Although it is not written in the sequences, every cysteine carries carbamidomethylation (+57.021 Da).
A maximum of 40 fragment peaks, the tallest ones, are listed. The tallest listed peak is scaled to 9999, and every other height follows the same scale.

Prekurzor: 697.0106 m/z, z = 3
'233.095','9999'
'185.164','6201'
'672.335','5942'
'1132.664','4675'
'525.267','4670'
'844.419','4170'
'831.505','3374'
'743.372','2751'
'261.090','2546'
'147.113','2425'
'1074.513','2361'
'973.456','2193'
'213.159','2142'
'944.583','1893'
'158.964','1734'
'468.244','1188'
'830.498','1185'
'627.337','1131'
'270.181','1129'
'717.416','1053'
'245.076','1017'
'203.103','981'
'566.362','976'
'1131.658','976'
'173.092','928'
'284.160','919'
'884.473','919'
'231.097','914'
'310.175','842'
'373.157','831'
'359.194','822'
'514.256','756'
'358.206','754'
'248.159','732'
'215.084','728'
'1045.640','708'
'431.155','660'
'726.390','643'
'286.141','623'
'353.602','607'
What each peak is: 147.113 y1; 173.092 internal-TA; 185.164 a2; 203.103 internal-TE-CO; 213.159 b2; 215.084 internal-MT-H2O; 231.097 internal-TE; 233.095 internal-MT; 245.076 internal-DQ[Deamidated]; 270.181 b3; 286.141 internal-GLD; 310.175 y2; 468.244 y4; 525.267 y5; 627.337 b6; 672.335 y6; 743.372 y7; 844.419 y8; 884.473 b9; 973.456 y9; 1074.513 y10
Putative peptide: IVGLDQ[Deamidated]VTGMTETAFGSAYK
How sure: 0.95
Modified residues: deamidation on Q6; Theoretical neutral mass: 2088.0085 Da; Cleavages seen: 13 of 19; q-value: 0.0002; Source protein: Myosin-10 (Myh10, Q61879); Protein's organism: Mus musculus; Neutral mass: 2088.010 Da

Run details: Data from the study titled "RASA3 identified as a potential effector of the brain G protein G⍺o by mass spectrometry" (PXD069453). Sample source (organism): Mus musculus. Experimental condition: material: whole brain lysate immunoprecipitate; treatment: control IgG IP; extract: gel plug in-gel tryptic digest. Protein digestion was performed with trypsin. The experiment used Q Exactive Plus as its mass spectrometer.